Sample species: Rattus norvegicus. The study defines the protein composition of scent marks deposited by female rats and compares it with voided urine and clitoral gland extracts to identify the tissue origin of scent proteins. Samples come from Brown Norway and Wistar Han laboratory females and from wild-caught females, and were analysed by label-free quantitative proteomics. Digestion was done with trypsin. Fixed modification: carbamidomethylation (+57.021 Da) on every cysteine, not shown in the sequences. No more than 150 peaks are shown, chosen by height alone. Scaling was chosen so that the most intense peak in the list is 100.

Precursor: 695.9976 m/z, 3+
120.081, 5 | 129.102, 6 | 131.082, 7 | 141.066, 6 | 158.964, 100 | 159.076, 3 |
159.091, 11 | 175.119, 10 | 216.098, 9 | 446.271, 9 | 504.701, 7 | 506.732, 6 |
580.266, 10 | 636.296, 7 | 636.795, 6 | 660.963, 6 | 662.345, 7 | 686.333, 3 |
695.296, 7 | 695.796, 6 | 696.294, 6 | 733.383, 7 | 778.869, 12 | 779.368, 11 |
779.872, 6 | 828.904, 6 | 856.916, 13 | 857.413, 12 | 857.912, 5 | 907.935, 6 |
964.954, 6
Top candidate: GTNTGVWVGVSGSEASEALSR and a sodium ion in place of a proton (+21.982 Da), position not fixed by the fragments (40%)
Precursor neutral mass: 2084.971 Da
Peak assignments: 131.082 is a2, 141.066 is b2-H2O, 159.076 is b2, 159.091 is imm. W, 175.119 is y1, 446.271 is y4, 636.296 is y13 2+, 636.795 is y13 2+ M+1, 662.345 is y6, 733.383 is y7, 778.869 is y15 2+, 779.368 is y15 2+ M+1, 779.872 is y15 2+ M+2, 856.916 is y17 2+, 857.413 is y17 2+ M+1, 857.912 is y17 2+ M+2